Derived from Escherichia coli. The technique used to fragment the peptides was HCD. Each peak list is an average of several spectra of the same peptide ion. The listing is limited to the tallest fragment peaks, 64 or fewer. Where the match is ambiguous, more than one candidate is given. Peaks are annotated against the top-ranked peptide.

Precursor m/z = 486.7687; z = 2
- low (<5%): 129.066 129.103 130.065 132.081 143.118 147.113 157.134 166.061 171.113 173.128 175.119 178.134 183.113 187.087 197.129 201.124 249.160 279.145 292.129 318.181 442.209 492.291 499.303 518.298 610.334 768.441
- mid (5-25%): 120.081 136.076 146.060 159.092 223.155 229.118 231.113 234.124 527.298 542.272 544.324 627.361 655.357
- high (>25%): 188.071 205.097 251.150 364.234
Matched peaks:
205.097  y1
318.181  y2
251.150  b2
364.234  b3
527.298  b4
655.357  b5
768.441  b6
187.087  y1-18
223.155  a2
499.303  a4
627.361  a5
292.129  internal YQ
518.298  internal LYQI
542.272  internal HLYQ
136.076  immonium Y
159.092  immonium W
Putative IDs:
1) LHLYQIW | high
Mods: none | Monoisotopic mass: 971.5229 Da | Protein: Quercetin 2,3-dioxygenase (yhhW, P46852) | Protein positions: 112-118 | Species: Escherichia coli